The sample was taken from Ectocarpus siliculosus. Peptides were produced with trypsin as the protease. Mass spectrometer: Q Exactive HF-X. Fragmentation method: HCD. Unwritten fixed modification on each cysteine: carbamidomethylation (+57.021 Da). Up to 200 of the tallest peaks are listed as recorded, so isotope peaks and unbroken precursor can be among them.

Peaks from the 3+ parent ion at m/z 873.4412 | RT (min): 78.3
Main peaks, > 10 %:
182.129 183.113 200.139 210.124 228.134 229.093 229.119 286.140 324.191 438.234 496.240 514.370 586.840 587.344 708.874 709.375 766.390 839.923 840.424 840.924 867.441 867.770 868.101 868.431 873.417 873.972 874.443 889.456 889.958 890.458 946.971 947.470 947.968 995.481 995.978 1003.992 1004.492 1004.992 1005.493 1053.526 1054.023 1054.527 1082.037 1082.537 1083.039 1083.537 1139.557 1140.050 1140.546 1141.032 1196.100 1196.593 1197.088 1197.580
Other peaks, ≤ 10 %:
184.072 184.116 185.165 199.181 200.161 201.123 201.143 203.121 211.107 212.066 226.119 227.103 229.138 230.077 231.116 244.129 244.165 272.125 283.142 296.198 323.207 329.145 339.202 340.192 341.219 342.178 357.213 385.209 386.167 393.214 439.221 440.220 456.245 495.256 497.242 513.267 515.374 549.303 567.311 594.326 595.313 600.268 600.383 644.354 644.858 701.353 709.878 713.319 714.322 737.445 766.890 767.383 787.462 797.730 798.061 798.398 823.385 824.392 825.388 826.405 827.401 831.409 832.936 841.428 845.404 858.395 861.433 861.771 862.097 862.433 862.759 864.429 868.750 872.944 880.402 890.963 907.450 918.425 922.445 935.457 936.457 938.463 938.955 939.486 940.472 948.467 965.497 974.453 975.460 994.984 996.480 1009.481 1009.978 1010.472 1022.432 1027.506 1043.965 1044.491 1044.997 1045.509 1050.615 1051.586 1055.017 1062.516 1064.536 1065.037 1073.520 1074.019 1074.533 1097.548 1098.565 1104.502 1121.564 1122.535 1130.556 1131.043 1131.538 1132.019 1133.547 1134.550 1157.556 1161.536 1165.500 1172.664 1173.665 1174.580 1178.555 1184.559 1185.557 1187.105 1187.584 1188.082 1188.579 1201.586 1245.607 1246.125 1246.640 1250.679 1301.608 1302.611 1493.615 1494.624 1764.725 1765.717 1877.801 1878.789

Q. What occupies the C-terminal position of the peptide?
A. R, that is, arginine.

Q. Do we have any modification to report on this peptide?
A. Yes, namely deamidation on N4.

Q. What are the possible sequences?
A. QVLN(+0.98)GVNDVFDEDTQRGTDLIIR, 99%

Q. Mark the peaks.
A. 200.139 is a2; 201.123 is int. LN(+0.98)-CO; 201.143 is a2 iso1; 210.124 is b2-H2O; 211.107 is b2-NH3; 228.134 is b2; 229.119 is int. LN(+0.98); 229.138 is b2 iso1; 230.077 is int. ND; 272.125 is int. N(+0.98)GV; 286.140 is int. LN(+0.98)G; 323.207 is b3-H2O; 324.191 is b3-NH3; 329.145 is int. VND; 341.219 is b3; 357.213 is y6-NH3 2+; 385.209 is int. VLN(+0.98)G; 386.167 is int. N(+0.98)GVN; 438.234 is b4-H2O; 439.221 is b4-NH3; 456.245 is b4; 495.256 is b5-H2O; 496.240 is b5-NH3; 497.242 is b5-NH3 iso1; 513.267 is b5; 514.370 is y4; 515.374 is y4 iso1; 586.840 is y10 2+; 587.344 is y10 2+ iso1; 594.326 is b6-H2O; 595.313 is b6-NH3; 644.354 is y11 2+; 644.858 is y11 2+ iso1; 708.874 is y12 2+; 709.375 is y12 2+ iso1; 709.878 is y12 2+ iso2; 766.390 is y13 2+; 766.890 is y13 2+ iso1; 787.462 is y7; 797.730 is y21 3+; 798.061 is y21 3+ iso1; 798.398 is y21 3+ iso2; 831.409 is y14-NH3 2+; 839.923 is y14 2+; 840.424 is y14 2+ iso1; 840.924 is y14 2+ iso2; 841.428 is y14 2+ iso3; 867.441 is precursor-H2O 3+; 867.770 is precursor-H2O 3+ iso1; 868.101 is precursor-H2O 3+ iso2; 868.431 is precursor-H2O 3+ iso3; 889.456 is y15 2+; 889.958 is y15 2+ iso1; 890.458 is y15 2+ iso2; 890.963 is y15 2+ iso3; 938.463 is y16-NH3 2+; 940.472 is b9; 946.971 is y16 2+; 947.470 is y16 2+ iso1; 947.968 is y16 2+ iso2; 948.467 is y16 2+ iso3; 994.984 is y17-H2O 2+; 995.481 is y17-NH3 2+; 995.978 is y17-NH3 2+ iso1; 996.480 is y17-NH3 2+ iso2; 1003.992 is y17 2+; 1004.492 is y17 2+ iso1; 1004.992 is y17 2+ iso2; 1005.493 is y17 2+ iso3; 1043.965 is b19-H2O 2+; 1053.526 is y18 2+; 1054.023 is y18 2+ iso1; 1054.527 is y18 2+ iso2; 1073.520 is y19-NH3 2+; 1074.019 is y19-NH3 2+ iso1; 1082.037 is y19 2+; 1082.537 is y19 2+ iso1; 1083.039 is y19 2+ iso2; 1083.537 is y19 2+ iso3; 1131.043 is y20-NH3 2+; 1131.538 is y20-NH3 2+ iso1; 1139.557 is y20 2+; 1140.050 is y20 2+ iso1; 1140.546 is y20 2+ iso2; 1172.664 is y10; 1173.665 is y10 iso1; 1184.559 is b11-H2O; 1185.557 is b11-H2O iso1; 1187.584 is y21-NH3 2+; 1188.082 is y21-NH3 2+ iso1; 1188.579 is y21-NH3 2+ iso2; 1196.100 is y21 2+; 1196.593 is y21 2+ iso1; 1197.088 is y21 2+ iso2; 1197.580 is y21 2+ iso3